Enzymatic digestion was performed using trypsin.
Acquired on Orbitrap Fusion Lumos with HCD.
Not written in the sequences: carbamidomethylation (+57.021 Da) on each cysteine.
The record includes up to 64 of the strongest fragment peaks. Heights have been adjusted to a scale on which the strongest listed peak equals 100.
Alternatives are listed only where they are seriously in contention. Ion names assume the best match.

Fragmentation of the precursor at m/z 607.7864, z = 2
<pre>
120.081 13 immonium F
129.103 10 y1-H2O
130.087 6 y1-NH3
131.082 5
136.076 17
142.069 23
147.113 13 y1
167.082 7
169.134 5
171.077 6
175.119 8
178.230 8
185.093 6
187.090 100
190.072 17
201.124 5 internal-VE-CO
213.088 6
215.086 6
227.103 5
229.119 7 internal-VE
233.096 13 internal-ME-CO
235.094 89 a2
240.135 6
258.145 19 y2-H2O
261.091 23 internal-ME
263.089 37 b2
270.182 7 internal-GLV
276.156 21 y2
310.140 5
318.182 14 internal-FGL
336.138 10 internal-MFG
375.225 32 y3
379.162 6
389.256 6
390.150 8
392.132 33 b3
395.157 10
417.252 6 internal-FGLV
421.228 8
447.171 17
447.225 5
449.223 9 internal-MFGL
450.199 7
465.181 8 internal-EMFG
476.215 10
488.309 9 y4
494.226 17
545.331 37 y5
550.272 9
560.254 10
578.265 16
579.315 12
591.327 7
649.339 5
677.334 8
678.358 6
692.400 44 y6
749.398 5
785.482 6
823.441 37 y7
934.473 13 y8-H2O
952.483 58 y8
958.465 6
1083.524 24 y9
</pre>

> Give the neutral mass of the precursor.
1213.558 Da [(m/z − 1.00728) × 2].

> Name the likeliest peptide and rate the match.
MMEMFGLVEK
How sure: almost certain

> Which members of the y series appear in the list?
y1, y2, y3, y4, y5, y6, y7, y8 and y9.

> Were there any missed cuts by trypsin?
None were missed.